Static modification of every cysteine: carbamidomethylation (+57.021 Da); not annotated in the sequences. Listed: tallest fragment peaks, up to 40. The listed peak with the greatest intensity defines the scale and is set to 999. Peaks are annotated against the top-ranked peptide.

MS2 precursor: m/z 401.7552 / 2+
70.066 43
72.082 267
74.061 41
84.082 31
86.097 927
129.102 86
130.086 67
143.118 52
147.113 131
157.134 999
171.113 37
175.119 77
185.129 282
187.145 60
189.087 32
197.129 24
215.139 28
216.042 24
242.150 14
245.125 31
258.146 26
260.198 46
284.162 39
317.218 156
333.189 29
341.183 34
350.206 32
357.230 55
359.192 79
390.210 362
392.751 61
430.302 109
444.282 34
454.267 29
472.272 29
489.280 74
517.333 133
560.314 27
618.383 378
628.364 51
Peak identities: y1 +K at 147.113 | y2 +L at 260.198 | y3 +G at 317.218 | y4 +L at 430.302 | y5 +S at 517.333 | y6 +T at 618.383 | b2 +AL at 185.129 | y1-H2O at 129.102 | y1-NH3 at 130.086 | y7-H2O(2+) at 357.230 | a2 at 157.134 | prec-H2O(2+) at 392.751 | internal-LG-CO at 143.118 | internal-LG at 171.113 | internal-LT-CO at 187.145 | internal-TS at 189.087 | internal-LT-H2O at 197.129 | internal-LT at 215.139 | internal-SLG at 258.146 | internal-TSLG at 359.192 | immonium T at 74.061 | immonium K-NH3 at 84.082 | immonium L/I at 86.097
Candidate: ALTSLGLK
Conf.: 99%
Modified residues: none
Error: -0.2 ppm
Backbone bonds with an ion: 6 of 7
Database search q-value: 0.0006
Source protein: Large ribosomal subunit protein bL12 (rplL, Q0RRT2)
Position in protein: 84-91
Organism: Frankia alni
Residues whose order the peaks leave open: A1-L2
Likely also present: LADTLGAAVGASR [z=3] - y1 at 175.119 | y3 at 333.189 | y4 at 390.210 | y5 at 489.280 | y6 at 560.314

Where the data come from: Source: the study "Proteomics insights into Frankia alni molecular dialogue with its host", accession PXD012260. The sample analysed here came from Frankia alni ACN14a. Peptides were produced with trypsin as the protease. Instrument for these spectra: Q Exactive.